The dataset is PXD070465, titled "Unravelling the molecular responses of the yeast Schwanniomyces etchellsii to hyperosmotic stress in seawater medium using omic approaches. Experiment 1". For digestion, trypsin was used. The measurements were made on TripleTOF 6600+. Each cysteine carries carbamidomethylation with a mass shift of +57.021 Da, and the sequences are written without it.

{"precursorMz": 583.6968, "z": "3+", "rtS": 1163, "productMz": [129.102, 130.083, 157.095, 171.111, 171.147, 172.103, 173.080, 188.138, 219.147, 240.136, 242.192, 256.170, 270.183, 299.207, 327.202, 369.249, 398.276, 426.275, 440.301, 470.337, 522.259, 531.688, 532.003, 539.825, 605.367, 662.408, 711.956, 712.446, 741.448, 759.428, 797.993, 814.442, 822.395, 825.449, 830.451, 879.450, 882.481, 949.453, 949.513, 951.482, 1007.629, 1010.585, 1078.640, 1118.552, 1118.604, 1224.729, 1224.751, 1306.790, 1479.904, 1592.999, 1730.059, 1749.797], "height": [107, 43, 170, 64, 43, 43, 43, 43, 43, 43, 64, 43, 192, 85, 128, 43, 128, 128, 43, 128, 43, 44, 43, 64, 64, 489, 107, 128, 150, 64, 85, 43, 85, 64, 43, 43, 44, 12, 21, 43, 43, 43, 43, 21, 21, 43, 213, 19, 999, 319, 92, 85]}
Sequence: GVIGVVAGGGRIDKPLLK
Posterior probability: 90%
Mods: none | Theoretical neutral mass: 1748.0672 Da | Backbone bonds with an ion: 6 of 17 | Measured neutral mass: 1748.069 Da
Explained peaks: 1479.904 [y15]; 662.408 [y13++]; 1592.999 [y16]; 1224.751 [y12]; 270.183 [b3]; 157.095 [b2]; 327.202 [b4]; 398.276 [a5]; 426.275 [b5]; 470.337 [y4]; 129.102 [a2]; 711.956 [y14++]; 242.192 [a3]; 256.170 [int GVV]; 1306.790 [y13-NH3]